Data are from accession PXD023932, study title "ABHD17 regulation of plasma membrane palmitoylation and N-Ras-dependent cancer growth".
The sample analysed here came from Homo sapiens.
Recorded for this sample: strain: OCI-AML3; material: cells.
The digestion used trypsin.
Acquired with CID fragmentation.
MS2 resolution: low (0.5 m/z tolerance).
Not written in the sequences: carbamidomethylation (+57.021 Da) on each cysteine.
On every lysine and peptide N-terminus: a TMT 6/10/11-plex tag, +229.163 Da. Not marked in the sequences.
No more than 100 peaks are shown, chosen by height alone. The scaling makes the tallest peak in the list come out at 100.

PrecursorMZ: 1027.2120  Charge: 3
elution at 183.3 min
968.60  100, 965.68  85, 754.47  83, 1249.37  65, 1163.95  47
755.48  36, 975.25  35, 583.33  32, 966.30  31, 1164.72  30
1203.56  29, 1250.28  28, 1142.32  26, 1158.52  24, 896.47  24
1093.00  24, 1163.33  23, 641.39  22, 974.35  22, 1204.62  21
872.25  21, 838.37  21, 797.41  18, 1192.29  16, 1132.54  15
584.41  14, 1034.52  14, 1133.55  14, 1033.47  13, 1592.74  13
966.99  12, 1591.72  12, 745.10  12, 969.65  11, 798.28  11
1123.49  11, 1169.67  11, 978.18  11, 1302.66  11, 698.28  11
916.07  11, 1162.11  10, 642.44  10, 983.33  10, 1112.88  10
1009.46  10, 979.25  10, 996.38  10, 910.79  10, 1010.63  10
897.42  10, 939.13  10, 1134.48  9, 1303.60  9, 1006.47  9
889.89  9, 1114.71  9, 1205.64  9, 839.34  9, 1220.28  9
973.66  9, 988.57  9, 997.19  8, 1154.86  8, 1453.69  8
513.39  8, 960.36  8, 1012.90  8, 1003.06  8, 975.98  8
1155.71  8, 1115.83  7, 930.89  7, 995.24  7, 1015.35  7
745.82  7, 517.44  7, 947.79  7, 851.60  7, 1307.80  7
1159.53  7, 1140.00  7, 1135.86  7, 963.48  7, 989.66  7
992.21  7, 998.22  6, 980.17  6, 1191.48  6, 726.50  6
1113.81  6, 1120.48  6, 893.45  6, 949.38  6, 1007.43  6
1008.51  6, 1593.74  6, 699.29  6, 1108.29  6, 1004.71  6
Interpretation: LAVQLPPGEDLNDWVAVHVVDFFNR - confident
Modifications: only the fixed ones | Formula: C140[13C]4H216N35[15N]O39 | Calculated monoisotopic mass: 3078.6130 Da | Error: +0.4 ppm | Share of listed intensity explained: 46% | Bonds covered: 16 of 24 | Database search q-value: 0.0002 | Protein match: MOB kinase activator 3A (MOB3A, Q96BX8) | Location: 47-71 | Protein's organism: Homo sapiens | Order taken from the database: L1-V3, P7-E9, L11-D13, F22-N24
Assigned peaks:
965.68	b16-H2O^2
754.47	b5
1249.37	b21^2
1163.95	y20^2
755.48	b5 M+1
583.33	y4
1203.56	y10
1142.32	b19^2
896.47	y7
641.39	b4
1204.62	y10 M+1
797.41	y6
1132.54	y9
584.41	y4 M+1
1033.47	y8
745.10	y12^2
798.28	y6 M+1
1302.66	y11
698.28	y5
916.07	y15^2
642.44	b4 M+1
897.42	y7 M+1
939.13	b15^2
1303.60	y11 M+1
1220.28	y21^2
973.66	y16^2
988.57	b8-NH3
1453.69	b24^2
513.39	b3
517.44	y8^2
851.60	b6
989.66	b8-NH3 M+1
726.50	a5
699.29	y5 M+1